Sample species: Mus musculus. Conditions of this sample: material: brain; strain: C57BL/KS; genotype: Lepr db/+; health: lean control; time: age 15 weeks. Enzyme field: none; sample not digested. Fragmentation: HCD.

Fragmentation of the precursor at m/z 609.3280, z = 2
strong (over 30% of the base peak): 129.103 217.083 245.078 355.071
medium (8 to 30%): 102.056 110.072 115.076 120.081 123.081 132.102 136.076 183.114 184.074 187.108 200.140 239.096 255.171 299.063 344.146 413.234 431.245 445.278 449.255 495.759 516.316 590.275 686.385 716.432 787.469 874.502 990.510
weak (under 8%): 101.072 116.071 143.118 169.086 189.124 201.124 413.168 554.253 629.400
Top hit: DEVSASLAKQGL [0.99]
PTMs: none
Formula: C51H88N14O20
Precursor mass error: +9.4 ppm
Intensity explained: 53%
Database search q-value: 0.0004
Protein's organism: Mus musculus
Neutral mass: 1216.641 Da
Residues the ladder does not order: D1-E2, K9-Q10
Identified fragments: 132.102 y1+; 189.124 y2+; 445.278 y4+; 516.316 y5+; 629.400 y6+; 716.432 y7+; 787.469 y8+; 874.502 y9+; 245.078 b2+; 344.146 b3+; 413.168 b4-H2O+; 217.083 a2+; 183.114 internal SL-H2O; 187.108 internal VS; 200.140 internal AK; 201.124 internal SL; 101.072 imm(Q); 102.056 imm(E)